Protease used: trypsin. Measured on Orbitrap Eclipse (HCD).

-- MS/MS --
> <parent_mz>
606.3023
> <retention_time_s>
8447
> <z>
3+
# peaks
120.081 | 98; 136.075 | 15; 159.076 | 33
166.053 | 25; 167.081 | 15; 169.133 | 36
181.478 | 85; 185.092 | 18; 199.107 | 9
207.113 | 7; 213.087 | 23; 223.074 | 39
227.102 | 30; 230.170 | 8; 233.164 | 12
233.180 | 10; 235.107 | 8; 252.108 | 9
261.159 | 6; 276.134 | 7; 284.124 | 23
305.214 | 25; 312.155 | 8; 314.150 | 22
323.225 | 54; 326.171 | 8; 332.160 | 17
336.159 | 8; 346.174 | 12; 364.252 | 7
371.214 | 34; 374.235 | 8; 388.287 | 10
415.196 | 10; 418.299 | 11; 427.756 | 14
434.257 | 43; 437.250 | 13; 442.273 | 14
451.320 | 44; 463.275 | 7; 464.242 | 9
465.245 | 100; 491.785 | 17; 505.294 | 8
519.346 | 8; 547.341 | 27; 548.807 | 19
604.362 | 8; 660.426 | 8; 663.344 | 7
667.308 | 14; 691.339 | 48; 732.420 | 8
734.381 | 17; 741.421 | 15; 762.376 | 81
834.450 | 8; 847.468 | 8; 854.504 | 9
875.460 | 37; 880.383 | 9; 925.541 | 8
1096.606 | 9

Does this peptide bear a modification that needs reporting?
Yes, namely a TMTpro tag on the N-terminus, carbamidomethylation on C1 and oxidation on M13.

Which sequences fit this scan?
[+304.2071]-C[+57.0215]PEALFQPSFLGM[+15.9949]
ID confidence: 0.99

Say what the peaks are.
{"y1": 166.053, "y2": 223.074, "y3": 336.159, "y6": 667.308, "b1": 465.245, "b3": 691.339, "b4": 762.376, "b5": 875.460, "y2-CH4SO": 159.076, "a1": 437.250, "a3": 663.344, "a4": 734.381, "a5": 847.468, "PSF-H2O internal": 314.150, "PSF internal": 332.160, "Imm-F": 120.081, "intact tag": 305.214}

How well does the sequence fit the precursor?
Error in ppm: -0.5 (calculated m/z 606.3026).

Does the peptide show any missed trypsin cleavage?
There are none.

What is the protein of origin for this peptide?
Actin, cytoplasmic 2 (ACTG1, P63261, Homo sapiens), residues 257 to 269 (not unique: other genes encoding it, 3).